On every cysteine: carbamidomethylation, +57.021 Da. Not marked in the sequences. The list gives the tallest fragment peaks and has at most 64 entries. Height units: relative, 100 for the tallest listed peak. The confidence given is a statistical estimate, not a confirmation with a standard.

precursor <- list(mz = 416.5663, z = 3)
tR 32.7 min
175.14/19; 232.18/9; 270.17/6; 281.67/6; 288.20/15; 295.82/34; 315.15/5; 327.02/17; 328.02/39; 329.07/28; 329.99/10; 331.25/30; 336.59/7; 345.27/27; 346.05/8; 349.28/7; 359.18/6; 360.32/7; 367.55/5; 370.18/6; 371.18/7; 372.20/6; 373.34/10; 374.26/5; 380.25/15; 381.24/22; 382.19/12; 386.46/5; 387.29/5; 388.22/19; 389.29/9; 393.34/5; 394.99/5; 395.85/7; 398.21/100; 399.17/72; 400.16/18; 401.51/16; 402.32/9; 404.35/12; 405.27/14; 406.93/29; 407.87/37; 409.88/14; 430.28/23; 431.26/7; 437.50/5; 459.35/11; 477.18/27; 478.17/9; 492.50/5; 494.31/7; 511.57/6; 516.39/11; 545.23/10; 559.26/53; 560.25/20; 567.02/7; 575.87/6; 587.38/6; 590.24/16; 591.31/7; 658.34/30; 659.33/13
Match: PQNHLVEVVGR
Estimated confidence: very strong, 99%
Modified residues: none
Formula: C54H90N18O16
Precursor error: -0.9 ppm
Explained intensity: 35%
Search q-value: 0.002
Protein match: cGMP-dependent protein kinase (CPKG1, Q695H0)
Cleavage: one end was not made by the enzyme
Residues whose order the peaks leave open: Q2-H4
Peaks accounted for:
175.14/19 y1; 232.18/9 y2; 270.17/6 none; 281.67/6 none; 288.20/15 none; 295.82/34 b5++; 315.15/5 none; 327.02/17 none; 328.02/39 none; 329.07/28 none; 329.99/10 none; 331.25/30 y3; 336.59/7 none; 345.27/27 b6++; 346.05/8 none; 349.28/7 none; 359.18/6 none; 360.32/7 none; 367.55/5 none; 370.18/6 none; 371.18/7 none; 372.20/6 none; 373.34/10 none; 374.26/5 none; 380.25/15 none; 381.24/22 none; 382.19/12 none; 386.46/5 none; 387.29/5 none; 388.22/19 none; 389.29/9 none; 393.34/5 none; 394.99/5 none; 395.85/7 none; 398.21/100 none; 399.17/72 none; 400.16/18 none; 401.51/16 none; 402.32/9 none; 404.35/12 none; 405.27/14 none; 406.93/29 none; 407.87/37 none; 409.88/14 b7++; 430.28/23 y4; 431.26/7 y4 isotope; 437.50/5 none; 459.35/11 b8++; 477.18/27 b4; 478.17/9 b4 isotope; 492.50/5 none; 494.31/7 none; 511.57/6 none; 516.39/11 none; 545.23/10 none; 559.26/53 y5; 560.25/20 y5 isotope; 567.02/7 none; 575.87/6 y10++; 587.38/6 none; 590.24/16 b5; 591.31/7 b5 isotope; 658.34/30 y6; 659.33/13 y6 isotope

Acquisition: Taxonomy: Chlamydomonas reinhardtii. Recorded for this sample: run type: fraction series; material: whole cells; fraction: 50. The protease used was trypsin. MS2 fragmentation method: CID. Fragment masses are of low resolution, good to about 0.5 m/z.